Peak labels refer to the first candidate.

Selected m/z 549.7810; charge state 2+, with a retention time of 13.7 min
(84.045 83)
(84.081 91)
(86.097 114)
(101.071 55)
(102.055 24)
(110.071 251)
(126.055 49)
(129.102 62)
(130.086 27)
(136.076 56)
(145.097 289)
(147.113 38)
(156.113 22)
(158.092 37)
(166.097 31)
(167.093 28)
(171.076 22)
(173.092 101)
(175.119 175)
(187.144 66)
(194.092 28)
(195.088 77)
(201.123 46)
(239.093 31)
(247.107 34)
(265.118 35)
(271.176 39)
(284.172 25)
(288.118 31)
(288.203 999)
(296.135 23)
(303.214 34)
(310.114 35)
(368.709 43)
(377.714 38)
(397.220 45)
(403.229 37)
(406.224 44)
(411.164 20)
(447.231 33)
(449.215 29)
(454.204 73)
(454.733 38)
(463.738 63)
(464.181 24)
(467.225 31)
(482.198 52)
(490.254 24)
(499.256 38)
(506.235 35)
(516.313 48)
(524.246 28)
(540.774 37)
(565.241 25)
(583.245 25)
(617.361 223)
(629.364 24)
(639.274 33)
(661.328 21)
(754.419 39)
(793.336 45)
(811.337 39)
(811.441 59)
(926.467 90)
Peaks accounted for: immonium L/I 86.10, immonium H 110.07, a2 145.10, y1-NH3 158.09, internal-GH-CO 167.09, b2 173.09, y1 175.12, internal-GH 195.09, y2-NH3 271.18, b3 288.12, y2 288.20, internal-GHT 296.14, internal-DGH 310.11, y6-H2O 2+ 368.71, y6 2+ 377.71, y7-H2O 2+ 397.22, y3 403.23, y7 2+ 406.22, internal-DGHT 411.16, a5 454.20, y8-H2O 2+ 454.73, y8 2+ 463.74, internal-HTID 467.23, b5 482.20, y9-H2O 2+ 490.25, y9 2+ 499.26, y4 516.31, parent-H2O 2+ 540.77, b6-H2O 565.24, b6 583.25, y5 617.36, y6 754.42, y7 811.44, y8 926.47
Peptide call: TADGHTIDLR, probability 0.99
Mods: none | Elemental formula: C45H75N15O17 | Monoisotopic mass: 1097.5465 Da | Mass error: +0.8 ppm | Share of listed intensity explained: 74% | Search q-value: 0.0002 | Taxon: Drosophila melanogaster | Stretches of unproven order: none

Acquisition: Derived from Drosophila melanogaster. Proteolysis: trypsin. Mass spectrometer Q Exactive, fragmentation HCD.